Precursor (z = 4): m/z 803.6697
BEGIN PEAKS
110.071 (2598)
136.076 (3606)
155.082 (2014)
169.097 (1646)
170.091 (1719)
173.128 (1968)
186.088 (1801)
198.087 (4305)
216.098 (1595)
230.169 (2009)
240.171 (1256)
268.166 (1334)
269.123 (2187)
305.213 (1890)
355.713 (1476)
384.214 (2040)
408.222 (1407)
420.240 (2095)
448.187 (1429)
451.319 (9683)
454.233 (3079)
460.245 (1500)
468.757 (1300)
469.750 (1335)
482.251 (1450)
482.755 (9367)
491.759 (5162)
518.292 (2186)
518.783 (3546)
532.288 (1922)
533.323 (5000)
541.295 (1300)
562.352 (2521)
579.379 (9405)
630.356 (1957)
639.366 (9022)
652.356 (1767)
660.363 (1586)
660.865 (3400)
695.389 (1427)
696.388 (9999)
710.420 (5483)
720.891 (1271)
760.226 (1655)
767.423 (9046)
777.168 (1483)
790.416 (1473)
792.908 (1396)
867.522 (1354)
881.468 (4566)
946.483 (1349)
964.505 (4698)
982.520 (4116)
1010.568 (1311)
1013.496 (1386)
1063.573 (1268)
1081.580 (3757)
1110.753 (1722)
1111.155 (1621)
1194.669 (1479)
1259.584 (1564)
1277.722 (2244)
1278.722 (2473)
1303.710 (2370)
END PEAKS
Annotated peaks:
451.319 → y1
579.379 → y2
710.420 → y3
355.713 → y3^2
660.865 → y9^2
420.240 → b1
533.323 → b2
696.388 → b3
767.423 → b4
881.468 → b5
982.520 → b6
1081.580 → b7
1194.669 → b8
562.352 → y2-NH3
1303.710 → y9-NH3
652.356 → y9-NH3^2
964.505 → b6-H2O
1063.573 → b7-H2O
155.082 → int. PG
186.088 → int. AN
198.087 → int. NT-H2O
216.098 → int. NT
268.166 → int. PGI
136.076 → imm(Y)
305.213 → intact tag
Peptide candidates:
#1 (+304.21)-DLYANTVLSGGTTMYPGIADR(+0.98)MQK(+304.21)	tentative, 50%
#2 (+304.21)-DLYANTVLSGGTTMYPGIDAR(+0.98)MQK(+304.21)	doubtful, 5%
The peaks leave doubt about the order of one residue pair.
Observed mass: 3210.650 Da

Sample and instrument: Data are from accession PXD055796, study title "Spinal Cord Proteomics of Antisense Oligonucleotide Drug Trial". Sample: Homo sapiens. Experimental condition: run type: fraction series; material: spinal cord tissue; extract: high-pH reversed-phase peptide fraction; fraction: 06. The sample was digested using trypsin. The instrument was Orbitrap Astral, and the fragmentation method was HCD.